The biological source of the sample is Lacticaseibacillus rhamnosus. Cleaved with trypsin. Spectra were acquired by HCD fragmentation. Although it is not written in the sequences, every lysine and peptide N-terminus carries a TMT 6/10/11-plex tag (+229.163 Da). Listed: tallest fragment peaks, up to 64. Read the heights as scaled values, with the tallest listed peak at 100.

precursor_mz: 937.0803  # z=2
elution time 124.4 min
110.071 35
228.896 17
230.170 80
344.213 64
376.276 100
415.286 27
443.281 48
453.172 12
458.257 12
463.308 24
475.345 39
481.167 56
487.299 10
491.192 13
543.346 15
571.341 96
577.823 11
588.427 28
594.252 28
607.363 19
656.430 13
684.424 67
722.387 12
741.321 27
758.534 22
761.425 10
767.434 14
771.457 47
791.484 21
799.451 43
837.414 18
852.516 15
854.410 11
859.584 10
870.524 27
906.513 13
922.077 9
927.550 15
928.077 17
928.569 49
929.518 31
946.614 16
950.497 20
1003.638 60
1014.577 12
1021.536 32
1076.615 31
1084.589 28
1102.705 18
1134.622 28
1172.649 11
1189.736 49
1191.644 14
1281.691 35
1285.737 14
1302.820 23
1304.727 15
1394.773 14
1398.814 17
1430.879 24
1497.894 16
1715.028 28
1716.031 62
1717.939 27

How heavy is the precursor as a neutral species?
1872.146 Da, i.e. (m/z − 1.00728) × 2.

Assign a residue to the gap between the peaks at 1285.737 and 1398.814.
That is a gap of 113.077, so it matches leucine or isoleucine (L/I) (residue mass 113.084).

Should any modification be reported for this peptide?
Negative.

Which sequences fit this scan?
NVQLSVGSTGLLVK, probability 0.99

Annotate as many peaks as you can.
y1 = 376.276 | y2 = 475.345 | y3 = 588.427 | y5 = 758.534 | y6 = 859.584 | y7 = 946.614 | y8 = 1003.638 | y9 = 1102.705 | y10 = 1189.736 | y11 = 1302.820 | y12 = 1430.879 | b1 = 344.213 | b2 = 443.281 | b3 = 571.341 | b4 = 684.424 | b5 = 771.457 | b6 = 870.524 | b7 = 927.550 | b8 = 1014.577 | b10 = 1172.649 | b11 = 1285.737 | b12 = 1398.814 | b13 = 1497.894 | b6-H2O = 852.516 | a2 = 415.286 | a3 = 543.346 | a4 = 656.430 | precursor-H2O(2+) = 928.077 | precursor-NH3(2+) = 928.569 | tag ion = 230.170

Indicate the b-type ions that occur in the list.
b1, b2, b3, b4, b5, b6, b7, b8, b10, b11, b12 and b13.

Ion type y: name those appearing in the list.
y1, y2, y3, y5, y6, y7, y8, y9, y10, y11 and y12.